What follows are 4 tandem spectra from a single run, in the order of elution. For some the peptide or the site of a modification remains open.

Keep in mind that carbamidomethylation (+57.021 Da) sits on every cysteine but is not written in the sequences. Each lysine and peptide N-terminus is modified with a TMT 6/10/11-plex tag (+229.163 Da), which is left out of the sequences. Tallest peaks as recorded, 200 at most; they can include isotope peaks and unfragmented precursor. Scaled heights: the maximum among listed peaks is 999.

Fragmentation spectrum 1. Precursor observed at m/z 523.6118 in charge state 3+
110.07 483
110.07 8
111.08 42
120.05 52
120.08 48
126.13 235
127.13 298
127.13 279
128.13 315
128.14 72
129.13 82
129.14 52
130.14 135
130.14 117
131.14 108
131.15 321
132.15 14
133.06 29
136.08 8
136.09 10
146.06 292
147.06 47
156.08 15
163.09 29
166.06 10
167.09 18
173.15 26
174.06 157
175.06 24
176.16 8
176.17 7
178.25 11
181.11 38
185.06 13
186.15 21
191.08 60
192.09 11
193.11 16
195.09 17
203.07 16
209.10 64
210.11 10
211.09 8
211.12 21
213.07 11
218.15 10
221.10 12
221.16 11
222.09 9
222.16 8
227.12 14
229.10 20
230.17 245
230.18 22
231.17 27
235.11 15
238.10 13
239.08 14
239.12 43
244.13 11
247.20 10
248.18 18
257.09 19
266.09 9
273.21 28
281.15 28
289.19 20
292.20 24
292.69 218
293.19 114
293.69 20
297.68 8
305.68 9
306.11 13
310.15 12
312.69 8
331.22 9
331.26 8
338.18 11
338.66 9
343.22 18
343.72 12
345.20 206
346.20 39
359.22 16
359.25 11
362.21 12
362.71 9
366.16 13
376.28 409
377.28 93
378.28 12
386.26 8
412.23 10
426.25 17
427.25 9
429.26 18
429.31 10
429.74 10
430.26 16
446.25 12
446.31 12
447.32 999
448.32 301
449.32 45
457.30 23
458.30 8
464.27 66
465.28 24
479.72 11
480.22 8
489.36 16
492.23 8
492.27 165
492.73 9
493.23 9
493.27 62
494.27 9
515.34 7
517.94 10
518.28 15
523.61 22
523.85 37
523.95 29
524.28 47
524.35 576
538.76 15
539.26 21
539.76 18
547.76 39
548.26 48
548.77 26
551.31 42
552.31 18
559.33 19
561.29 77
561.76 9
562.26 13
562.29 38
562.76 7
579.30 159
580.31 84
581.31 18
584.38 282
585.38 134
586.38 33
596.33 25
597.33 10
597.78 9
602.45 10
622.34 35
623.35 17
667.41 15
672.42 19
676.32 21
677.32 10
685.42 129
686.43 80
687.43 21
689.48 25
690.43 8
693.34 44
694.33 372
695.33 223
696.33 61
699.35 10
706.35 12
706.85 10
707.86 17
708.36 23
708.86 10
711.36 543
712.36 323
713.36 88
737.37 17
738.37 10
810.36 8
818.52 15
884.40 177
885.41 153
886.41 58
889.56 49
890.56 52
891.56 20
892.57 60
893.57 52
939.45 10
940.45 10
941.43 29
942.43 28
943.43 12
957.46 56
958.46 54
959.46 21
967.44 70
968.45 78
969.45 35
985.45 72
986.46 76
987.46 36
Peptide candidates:
1. DFSDW[Trp->Kynurenin]THAK (confidence 0.90)
Elemental formula: C65[13C]8H107N15[15N]2O21 | Monoisotopic mass: 1567.8037 Da | Backbone bonds with an ion: 8 of 8 | Residues the ladder does not order: none
Peak labels: 110.07 is immonium H; 111.08 is immonium H 13C; 120.08 is immonium F; 126.13 is reporter ion; 127.13 is reporter ion; 127.13 is reporter ion; 128.13 is reporter ion; 128.14 is reporter ion; 129.13 is reporter ion; 129.14 is reporter ion; 130.14 is reporter ion; 130.14 is reporter ion; 131.14 is reporter ion; 131.15 is reporter ion; 132.15 is reporter ion 13C; 181.11 is internal HA-28; 185.06 is internal SD-18; 203.07 is internal SD; 209.10 is internal HA; 210.11 is internal HA 13C; 211.12 is internal TH-28; 221.10 is internal TH-18; 230.17 is tag ion; 231.17 is tag ion 13C; 235.11 is internal FS; 239.12 is internal TH; 292.69 is y3^2; 293.19 is y3^2 13C; 293.69 is y3^2 13C2; 306.11 is internal DW[Trp->Kynurenin]; 310.15 is internal THA; 343.22 is y4^2; 343.72 is y4^2 13C; 345.20 is b1; 346.20 is b1 13C; 359.25 is y1-17; 376.28 is y1; 377.28 is y1 13C; 378.28 is y1 13C2; 429.31 is y2-18; 429.74 is y5-17^2; 447.32 is y2; 448.32 is y2 13C; 449.32 is y2 13C2; 464.27 is a2; 465.28 is a2 13C; 492.27 is b2; 493.27 is b2 13C; 494.27 is b2 13C2; 523.61 is parent^3; 523.95 is parent^3 13C; 524.28 is parent^3 13C2; 551.31 is a3; 552.31 is a3 13C; 561.29 is b3-18; 561.76 is b7^2; 562.29 is b3-18 13C; 579.30 is b3; 580.31 is b3 13C; 581.31 is b3 13C2; 584.38 is y3; 585.38 is y3 13C; 586.38 is y3 13C2; 667.41 is y4-18; 676.32 is b4-18; 677.32 is b4-18 13C; 685.42 is y4; 686.43 is y4 13C; 687.43 is y4 13C2; 694.33 is b4; 695.33 is b4 13C; 696.33 is b4 13C2; 884.40 is b5; 885.41 is b5 13C; 886.41 is b5 13C2; 957.46 is a6; 958.46 is a6 13C; 959.46 is a6 13C2; 967.44 is b6-18; 968.45 is b6-18 13C; 969.45 is b6-18 13C2; 985.45 is b6; 986.46 is b6 13C; 987.46 is b6 13C2

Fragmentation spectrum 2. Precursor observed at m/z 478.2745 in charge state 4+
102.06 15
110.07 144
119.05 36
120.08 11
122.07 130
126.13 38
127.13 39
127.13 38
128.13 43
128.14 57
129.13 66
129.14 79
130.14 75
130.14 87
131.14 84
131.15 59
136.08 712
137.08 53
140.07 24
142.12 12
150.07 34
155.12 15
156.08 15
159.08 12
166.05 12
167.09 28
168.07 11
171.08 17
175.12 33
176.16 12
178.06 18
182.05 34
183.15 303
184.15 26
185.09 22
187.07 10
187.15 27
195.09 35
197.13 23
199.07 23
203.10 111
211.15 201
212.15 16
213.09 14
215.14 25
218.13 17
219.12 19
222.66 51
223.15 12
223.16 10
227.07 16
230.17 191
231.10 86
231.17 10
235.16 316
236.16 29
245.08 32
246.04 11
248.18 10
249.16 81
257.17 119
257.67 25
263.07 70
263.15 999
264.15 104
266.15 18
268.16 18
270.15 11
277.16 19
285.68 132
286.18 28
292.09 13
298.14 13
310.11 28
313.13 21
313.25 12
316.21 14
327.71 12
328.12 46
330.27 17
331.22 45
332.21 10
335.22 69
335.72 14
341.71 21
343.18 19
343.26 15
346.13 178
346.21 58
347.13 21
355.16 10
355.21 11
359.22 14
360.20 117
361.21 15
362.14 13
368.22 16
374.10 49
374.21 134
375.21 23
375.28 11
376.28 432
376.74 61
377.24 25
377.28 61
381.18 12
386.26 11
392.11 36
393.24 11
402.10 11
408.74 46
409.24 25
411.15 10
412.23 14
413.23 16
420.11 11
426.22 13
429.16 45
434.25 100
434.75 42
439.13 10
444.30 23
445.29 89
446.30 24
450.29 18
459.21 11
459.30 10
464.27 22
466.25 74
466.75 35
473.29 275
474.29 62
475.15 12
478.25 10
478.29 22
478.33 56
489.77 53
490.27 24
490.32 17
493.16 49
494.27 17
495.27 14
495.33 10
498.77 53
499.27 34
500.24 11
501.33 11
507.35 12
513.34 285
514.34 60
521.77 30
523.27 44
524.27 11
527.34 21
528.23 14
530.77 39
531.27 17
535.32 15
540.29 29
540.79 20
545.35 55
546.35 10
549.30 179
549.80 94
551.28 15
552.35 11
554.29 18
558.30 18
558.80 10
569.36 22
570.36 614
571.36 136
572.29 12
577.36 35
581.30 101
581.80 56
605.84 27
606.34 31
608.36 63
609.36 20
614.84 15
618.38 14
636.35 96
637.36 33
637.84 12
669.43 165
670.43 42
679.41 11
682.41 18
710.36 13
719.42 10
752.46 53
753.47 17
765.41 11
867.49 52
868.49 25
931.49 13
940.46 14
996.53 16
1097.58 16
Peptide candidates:
1. TITHLQGELEDLRR (confidence 0.75)
2. something else (confidence 0.25)
Peak labels: 102.06 is immonium E; 110.07 is immonium H; 126.13 is reporter ion; 127.13 is reporter ion; 127.13 is reporter ion; 128.13 is reporter ion; 128.14 is reporter ion; 129.13 is reporter ion; 129.14 is reporter ion; 130.14 is reporter ion; 130.14 is reporter ion; 131.14 is reporter ion; 131.15 is reporter ion; 175.12 is y1; 222.66 is y3^2; 223.16 is y3^2 13C; 230.17 is tag ion; 231.17 is tag ion 13C; 331.22 is b1; 341.71 is b4^2; 444.30 is b2; 494.27 is y8^2; 527.34 is b3-18; 545.35 is b3; 546.35 is b3 13C; 549.30 is y9-18^2; 549.80 is y9-18^2 13C; 558.30 is y9^2; 558.80 is y9^2 13C; 605.84 is y10-18^2; 606.34 is y10-18^2 13C; 614.84 is y10^2; 682.41 is b4; 1097.58 is y9-18

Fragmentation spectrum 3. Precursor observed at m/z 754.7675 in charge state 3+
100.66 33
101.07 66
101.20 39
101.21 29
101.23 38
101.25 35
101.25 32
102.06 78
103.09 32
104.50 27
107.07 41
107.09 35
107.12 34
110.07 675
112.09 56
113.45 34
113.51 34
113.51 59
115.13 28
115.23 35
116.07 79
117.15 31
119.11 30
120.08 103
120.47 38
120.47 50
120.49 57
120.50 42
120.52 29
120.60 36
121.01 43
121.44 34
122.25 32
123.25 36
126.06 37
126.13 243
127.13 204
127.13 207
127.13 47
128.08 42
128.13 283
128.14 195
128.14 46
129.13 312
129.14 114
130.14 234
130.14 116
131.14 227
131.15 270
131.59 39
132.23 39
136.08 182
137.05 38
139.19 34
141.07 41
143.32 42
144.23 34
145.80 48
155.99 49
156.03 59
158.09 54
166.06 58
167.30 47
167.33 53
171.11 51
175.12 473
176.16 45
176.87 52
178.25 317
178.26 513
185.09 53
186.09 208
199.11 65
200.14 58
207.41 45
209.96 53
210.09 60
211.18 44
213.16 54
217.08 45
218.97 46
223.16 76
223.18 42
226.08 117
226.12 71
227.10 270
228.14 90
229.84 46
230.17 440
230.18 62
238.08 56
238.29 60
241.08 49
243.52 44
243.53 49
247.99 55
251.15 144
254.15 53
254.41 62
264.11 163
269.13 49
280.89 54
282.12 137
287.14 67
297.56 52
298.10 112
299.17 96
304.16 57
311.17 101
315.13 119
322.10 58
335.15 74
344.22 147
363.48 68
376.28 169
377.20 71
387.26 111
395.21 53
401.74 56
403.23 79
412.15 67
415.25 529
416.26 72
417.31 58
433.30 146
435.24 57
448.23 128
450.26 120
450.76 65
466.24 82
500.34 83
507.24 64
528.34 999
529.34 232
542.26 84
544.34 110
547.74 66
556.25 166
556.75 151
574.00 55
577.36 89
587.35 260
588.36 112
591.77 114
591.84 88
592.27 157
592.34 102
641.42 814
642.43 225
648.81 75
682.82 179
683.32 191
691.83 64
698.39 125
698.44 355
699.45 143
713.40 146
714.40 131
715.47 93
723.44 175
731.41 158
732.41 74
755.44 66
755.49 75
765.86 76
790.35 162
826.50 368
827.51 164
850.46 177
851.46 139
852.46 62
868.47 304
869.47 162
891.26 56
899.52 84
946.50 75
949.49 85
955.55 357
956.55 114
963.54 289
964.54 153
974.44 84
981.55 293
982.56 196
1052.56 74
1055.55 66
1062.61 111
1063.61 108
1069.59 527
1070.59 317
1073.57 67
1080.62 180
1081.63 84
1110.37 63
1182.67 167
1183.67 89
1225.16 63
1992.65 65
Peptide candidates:
1. NAILGQENLVLH[Oxidation]QALVER (confidence 0.40)
2. something else (confidence 0.60)
Peak labels: 101.07 is immonium Q; 102.06 is immonium E; 110.07 is immonium H; 112.09 is immonium R-17; 126.13 is reporter ion; 127.13 is reporter ion; 127.13 is reporter ion; 127.13 is reporter ion; 128.13 is reporter ion; 128.14 is reporter ion; 129.13 is reporter ion; 129.14 is reporter ion; 130.14 is reporter ion; 130.14 is reporter ion; 131.14 is reporter ion; 131.15 is reporter ion; 158.09 is y1-17; 171.11 is internal LG; 175.12 is y1; 186.09 is internal GQ; 200.14 is internal NL-28; 213.16 is internal LV; 228.14 is internal NL; 230.17 is tag ion; 282.12 is internal H[Oxidation]Q; 287.14 is y2-17; 299.17 is internal LGQ; 304.16 is y2; 315.13 is internal GQE; 344.22 is b1; 387.26 is a2; 395.21 is internal LH[Oxidation]Q; 403.23 is y3; 415.25 is b2; 416.26 is b2 13C; 466.24 is internal LH[Oxidation]QA; 500.34 is a3; 528.34 is b3; 529.34 is b3 13C; 587.35 is y5; 588.36 is y5 13C; 641.42 is b4; 642.43 is b4 13C; 698.39 is y6-17; 698.44 is b5; 699.45 is b5 13C; 826.50 is b6; 827.51 is b6 13C; 850.46 is y7-18; 851.46 is y7-18 13C; 852.46 is y7-18 13C2; 868.47 is y7; 869.47 is y7 13C; 955.55 is b7; 956.55 is b7 13C; 963.54 is y8-18; 964.54 is y8-18 13C; 981.55 is y8; 982.56 is y8 13C; 1052.56 is b8-17; 1062.61 is y9-18; 1063.61 is y9-18 13C; 1069.59 is b8; 1070.59 is b8 13C; 1080.62 is y9; 1081.63 is y9 13C; 1182.67 is b9; 1183.67 is b9 13C

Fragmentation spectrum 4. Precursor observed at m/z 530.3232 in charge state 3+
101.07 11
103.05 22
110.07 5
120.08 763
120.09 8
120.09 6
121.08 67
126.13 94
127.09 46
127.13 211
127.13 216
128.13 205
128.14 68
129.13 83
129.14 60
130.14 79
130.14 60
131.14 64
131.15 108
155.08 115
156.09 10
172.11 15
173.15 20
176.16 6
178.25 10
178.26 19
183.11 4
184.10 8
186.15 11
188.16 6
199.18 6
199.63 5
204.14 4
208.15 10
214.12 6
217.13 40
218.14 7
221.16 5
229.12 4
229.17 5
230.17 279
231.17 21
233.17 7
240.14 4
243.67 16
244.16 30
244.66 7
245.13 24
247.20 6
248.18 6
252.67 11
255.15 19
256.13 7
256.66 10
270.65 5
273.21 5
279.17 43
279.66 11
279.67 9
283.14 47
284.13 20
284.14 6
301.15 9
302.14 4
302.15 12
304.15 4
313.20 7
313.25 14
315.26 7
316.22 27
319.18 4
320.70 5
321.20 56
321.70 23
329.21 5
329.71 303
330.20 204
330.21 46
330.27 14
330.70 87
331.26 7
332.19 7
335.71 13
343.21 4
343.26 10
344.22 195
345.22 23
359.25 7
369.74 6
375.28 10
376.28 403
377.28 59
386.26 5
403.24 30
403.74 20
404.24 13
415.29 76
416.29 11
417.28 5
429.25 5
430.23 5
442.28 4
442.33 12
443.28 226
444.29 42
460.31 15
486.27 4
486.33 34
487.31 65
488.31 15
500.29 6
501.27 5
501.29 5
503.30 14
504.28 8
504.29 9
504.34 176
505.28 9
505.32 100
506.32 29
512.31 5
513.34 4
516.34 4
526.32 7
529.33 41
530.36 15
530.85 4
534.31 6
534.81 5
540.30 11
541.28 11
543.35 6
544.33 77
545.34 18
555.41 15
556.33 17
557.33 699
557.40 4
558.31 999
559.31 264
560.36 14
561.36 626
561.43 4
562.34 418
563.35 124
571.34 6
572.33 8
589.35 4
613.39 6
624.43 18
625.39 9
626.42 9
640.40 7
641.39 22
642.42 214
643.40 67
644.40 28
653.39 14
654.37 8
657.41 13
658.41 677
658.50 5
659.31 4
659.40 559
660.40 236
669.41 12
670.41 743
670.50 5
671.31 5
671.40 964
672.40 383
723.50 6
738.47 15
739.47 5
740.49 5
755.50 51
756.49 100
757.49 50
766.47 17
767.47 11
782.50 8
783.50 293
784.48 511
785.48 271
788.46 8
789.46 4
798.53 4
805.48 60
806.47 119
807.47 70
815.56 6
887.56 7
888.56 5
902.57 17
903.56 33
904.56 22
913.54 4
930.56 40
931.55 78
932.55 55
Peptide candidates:
1. NVN[Deamidated]LIFPGQK (confidence 0.85)
2. something else (confidence 0.15)
Elemental formula: C68[13C]8H123N15[15N]2O19 | Monoisotopic mass: 1587.9390 Da | Backbone bonds with an ion: 9 of 9 | Residues the ladder does not order: none
Peak labels: 101.07 is immonium Q; 120.08 is immonium F; 121.08 is immonium F 13C; 126.13 is reporter ion; 127.09 is internal PG-28; 127.13 is reporter ion; 127.13 is reporter ion; 128.13 is reporter ion; 128.14 is reporter ion; 129.13 is reporter ion; 129.14 is reporter ion; 130.14 is reporter ion; 130.14 is reporter ion; 131.14 is reporter ion; 131.15 is reporter ion; 155.08 is internal PG; 156.09 is internal PG 13C; 217.13 is internal FP-28; 218.14 is internal FP-28 13C; 229.12 is internal N[Deamidated]L; 230.17 is tag ion; 231.17 is tag ion 13C; 244.16 is y2-17^2; 244.66 is y2-17^2 13C; 245.13 is internal FP; 252.67 is y2^2; 283.14 is internal PGQ; 284.14 is internal PGQ 13C; 302.15 is internal FPG; 316.22 is a1; 321.20 is y4-17^2; 321.70 is y4-17^2 13C; 329.71 is y4^2; 330.21 is y4^2 13C; 344.22 is b1; 345.22 is b1 13C; 359.25 is y1-17; 376.28 is y1; 377.28 is y1 13C; 403.24 is y5^2; 415.29 is a2; 416.29 is a2 13C; 443.28 is b2; 444.29 is b2 13C; 486.33 is y2-18; 487.31 is y2-17; 488.31 is y2-17 13C; 504.34 is y2; 540.30 is b3-18; 541.28 is b3-17; 543.35 is y3-18; 544.33 is y3-17; 545.34 is y3-17 13C; 558.31 is b3; 559.31 is b3 13C; 561.36 is y3; 640.40 is y4-18; 641.39 is y4-17; 643.40 is a4; 644.40 is a4 13C; 653.39 is b4-18; 654.37 is b4-17; 658.41 is y4; 671.40 is b4; 672.40 is b4 13C; 756.49 is a5; 757.49 is a5 13C; 766.47 is b5-18; 784.48 is b5; 785.48 is b5 13C; 788.46 is y5-17; 789.46 is y5-17 13C; 805.48 is y5; 903.56 is a6; 904.56 is a6 13C; 913.54 is b6-18; 931.55 is b6; 932.55 is b6 13C

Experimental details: The analysed material came from Desulfitobacterium hafniense DCB-2. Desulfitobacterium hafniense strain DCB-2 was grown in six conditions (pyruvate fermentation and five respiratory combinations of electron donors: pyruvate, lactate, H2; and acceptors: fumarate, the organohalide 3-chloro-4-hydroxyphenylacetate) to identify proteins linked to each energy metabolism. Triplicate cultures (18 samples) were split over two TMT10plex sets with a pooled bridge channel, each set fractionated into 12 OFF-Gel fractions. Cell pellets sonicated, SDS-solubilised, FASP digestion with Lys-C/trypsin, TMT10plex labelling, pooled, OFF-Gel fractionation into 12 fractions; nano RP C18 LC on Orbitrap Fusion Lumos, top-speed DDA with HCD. Experimental condition: strain: DCB-2; material: cells; extract: OFF-Gel peptide fraction; fraction: 05. Enzyme: trypsin. Acquired on Orbitrap Fusion Lumos with HCD.